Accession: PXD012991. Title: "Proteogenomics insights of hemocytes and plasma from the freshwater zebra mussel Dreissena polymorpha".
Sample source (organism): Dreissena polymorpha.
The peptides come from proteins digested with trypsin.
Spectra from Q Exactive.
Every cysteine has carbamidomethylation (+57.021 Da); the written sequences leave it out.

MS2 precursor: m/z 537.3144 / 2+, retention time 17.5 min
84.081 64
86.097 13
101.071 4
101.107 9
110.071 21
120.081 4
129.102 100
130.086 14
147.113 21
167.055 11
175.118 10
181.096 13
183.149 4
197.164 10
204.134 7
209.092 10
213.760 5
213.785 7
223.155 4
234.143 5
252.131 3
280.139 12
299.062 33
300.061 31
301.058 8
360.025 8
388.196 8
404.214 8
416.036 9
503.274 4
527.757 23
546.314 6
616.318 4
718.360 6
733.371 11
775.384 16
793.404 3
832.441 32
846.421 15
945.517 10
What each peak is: 129.102 is y1-H2O | 84.081 is imm. K-NH3 | 832.441 is y7 | 147.113 is y1 | 130.086 is y1-NH3 | 86.097 is imm. L/I | 733.371 is y6 | 945.517 is y8 | 101.107 is a1 | 404.214 is y3 | 101.071 is imm. Q | 503.274 is y4
Rank 1: KIVTEVQEK
P(correct): 0.99
Modified residues: none
Calculated monoisotopic mass: 1072.6128 Da
Precursor error: +1.3 ppm
Organism: Dreissena polymorpha